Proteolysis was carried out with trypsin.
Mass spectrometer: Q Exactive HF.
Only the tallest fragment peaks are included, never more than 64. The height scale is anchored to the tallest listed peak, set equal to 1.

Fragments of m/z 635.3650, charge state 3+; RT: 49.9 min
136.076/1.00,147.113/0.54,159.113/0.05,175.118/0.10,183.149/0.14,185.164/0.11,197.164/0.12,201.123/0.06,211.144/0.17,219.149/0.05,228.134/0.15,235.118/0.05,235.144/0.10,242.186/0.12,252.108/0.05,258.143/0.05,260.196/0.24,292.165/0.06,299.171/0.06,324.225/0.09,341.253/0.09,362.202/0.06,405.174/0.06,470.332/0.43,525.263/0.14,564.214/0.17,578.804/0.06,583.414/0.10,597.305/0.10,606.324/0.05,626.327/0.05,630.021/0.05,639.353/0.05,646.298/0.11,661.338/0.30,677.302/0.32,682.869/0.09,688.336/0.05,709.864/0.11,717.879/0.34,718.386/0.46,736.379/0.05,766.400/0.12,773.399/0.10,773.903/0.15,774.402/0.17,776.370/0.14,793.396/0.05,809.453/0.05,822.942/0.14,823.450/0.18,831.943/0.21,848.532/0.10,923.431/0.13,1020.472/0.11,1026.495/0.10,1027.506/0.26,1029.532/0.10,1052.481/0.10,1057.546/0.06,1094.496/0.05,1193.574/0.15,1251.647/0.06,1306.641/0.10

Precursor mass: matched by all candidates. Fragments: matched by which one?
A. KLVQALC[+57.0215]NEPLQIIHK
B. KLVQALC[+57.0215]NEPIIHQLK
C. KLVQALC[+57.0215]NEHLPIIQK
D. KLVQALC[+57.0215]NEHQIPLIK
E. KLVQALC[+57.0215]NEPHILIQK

D (KLVQALC[+57.0215]NEHQIPLIK). b and y ions matched: 9 for A, 11 for B, 10 for C, 17 for D and 9 for E.

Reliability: almost certain
Fragment assignments:
- y1, 147.113
- y12++, 718.386
- y4, 470.332
- b12++, 717.879
- b11++, 661.338
- y2, 260.196
- y14++, 831.943
- b14++ iso1, 823.450
- internal IP, 211.144
- y13-NH3++ iso1, 774.402
- internal VQ, 228.134
- y13-NH3++, 773.903
- b14++, 822.942
- internal IP-CO, 183.149
- b2, 242.186
- b13++, 766.400
- b10++, 597.305
- y5, 583.414
- y7, 848.532
- b3, 341.253
- y11++, 682.869
- b3-NH3, 324.225
- internal VQA, 299.171
- y10, 1251.647
- y10++, 626.327
Likely interfering peptide: GRKPAEITEFVLDNC[+57.0215]R, charge 3, m/z 635.66; its peaks: y1 175.118, y4 564.214, b6 639.353, y5 677.302, y6 776.370, y7 923.431, y8 1052.481